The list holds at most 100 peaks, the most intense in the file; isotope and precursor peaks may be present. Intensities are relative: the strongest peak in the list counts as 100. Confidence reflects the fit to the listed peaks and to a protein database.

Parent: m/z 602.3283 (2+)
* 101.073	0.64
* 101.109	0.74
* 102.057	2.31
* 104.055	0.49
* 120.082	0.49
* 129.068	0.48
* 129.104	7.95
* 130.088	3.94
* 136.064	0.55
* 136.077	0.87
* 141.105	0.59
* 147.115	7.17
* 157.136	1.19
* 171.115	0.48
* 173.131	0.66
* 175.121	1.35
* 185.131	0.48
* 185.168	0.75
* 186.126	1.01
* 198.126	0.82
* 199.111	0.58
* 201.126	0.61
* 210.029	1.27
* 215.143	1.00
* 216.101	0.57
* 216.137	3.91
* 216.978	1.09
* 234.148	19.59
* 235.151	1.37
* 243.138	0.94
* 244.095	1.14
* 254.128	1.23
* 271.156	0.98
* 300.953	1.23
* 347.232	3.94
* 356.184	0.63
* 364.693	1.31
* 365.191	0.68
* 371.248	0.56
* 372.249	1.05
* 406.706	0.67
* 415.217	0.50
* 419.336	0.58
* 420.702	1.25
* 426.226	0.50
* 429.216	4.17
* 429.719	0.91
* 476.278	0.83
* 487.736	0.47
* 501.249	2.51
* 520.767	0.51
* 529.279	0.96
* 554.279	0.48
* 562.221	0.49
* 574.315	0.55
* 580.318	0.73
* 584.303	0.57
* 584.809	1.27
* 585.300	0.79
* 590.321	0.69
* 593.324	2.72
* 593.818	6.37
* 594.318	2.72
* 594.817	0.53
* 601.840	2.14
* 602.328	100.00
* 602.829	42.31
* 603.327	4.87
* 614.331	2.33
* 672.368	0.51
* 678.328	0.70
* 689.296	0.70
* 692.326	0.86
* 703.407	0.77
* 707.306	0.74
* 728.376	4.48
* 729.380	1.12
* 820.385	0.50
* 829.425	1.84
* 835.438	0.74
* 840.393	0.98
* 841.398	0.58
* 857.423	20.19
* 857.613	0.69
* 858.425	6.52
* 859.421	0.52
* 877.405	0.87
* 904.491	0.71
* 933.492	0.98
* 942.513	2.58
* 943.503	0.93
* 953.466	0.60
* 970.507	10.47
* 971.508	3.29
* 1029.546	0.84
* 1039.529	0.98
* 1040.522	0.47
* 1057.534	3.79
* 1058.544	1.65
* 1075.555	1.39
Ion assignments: 147.115 (y(1) +K), 234.148 (y(2) +S), 347.232 (y(3) +I), 476.278 (y(4) +E), 590.321 (y(5) +N), 703.407 (y(6) +L), 933.492 (y(8) +TE), 271.156 (b(2) +NR), 501.249 (b(4) +TE), 614.331 (b(5) +L), 728.376 (b(6) +N), 364.693 (b(6)²⁺), 857.423 (b(7) +E), 429.216 (b(7)²⁺), 970.507 (b(8) +I), 1057.534 (b(9) +S), 529.279 (b(9)²⁺), 129.104 (y(1)-H2O), 130.088 (y(1)-NH3), 216.137 (y(2)-H2O), 254.128 (b(2)-NH3), 356.184 (b(6)-NH3²⁺), 840.393 (b(7)-NH3), 420.702 (b(7)-NH3²⁺), 1039.529 (b(9)-H2O), 520.767 (b(9)-NH3²⁺), 829.425 (a(7)), 942.513 (a(8)), 1029.546 (a(9)), 593.324 (p-H2O²⁺), 593.818 (p-NH3²⁺), 602.328 (p²⁺), 173.131 (int IS-CO), 201.126 (int IS), 215.143 (int EL-CO), 216.101 (int NE-CO), 243.138 (int EL), 244.095 (int NE), 101.109 (Imm-K), 102.057 (Imm-E), 235.151 (y(2) isotope), 429.719 (b(7)²⁺ isotope), 594.318 (p-NH3²⁺ isotope), 594.817 (p-NH3²⁺ 2nd isotope), 602.829 (p²⁺ isotope), 603.327 (p²⁺ 2nd isotope), 729.380 (b(6) isotope), 841.398 (b(7)-NH3 isotope), 858.425 (b(7) isotope), 859.421 (b(7) 2nd isotope), 971.508 (b(8) isotope), 1058.544 (b(9) isotope)
Leading candidate: NRTELNEISK
Reliability: 99%
Competing matches: none
Modified residues: none
Explained intensity: 89%
Backbone bonds with an ion: 7 of 9
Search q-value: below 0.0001
Residues whose order the peaks leave open: N1-R2, T3-E4

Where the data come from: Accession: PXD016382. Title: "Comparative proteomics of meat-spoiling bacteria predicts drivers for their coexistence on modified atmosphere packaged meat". Experimental condition: material: bacterial cells; medium: meat simulation medium; time: exponential growth phase. Proteolysis: trypsin. Fragmentation was carried out by HCD, with Q Exactive HF-X as the instrument.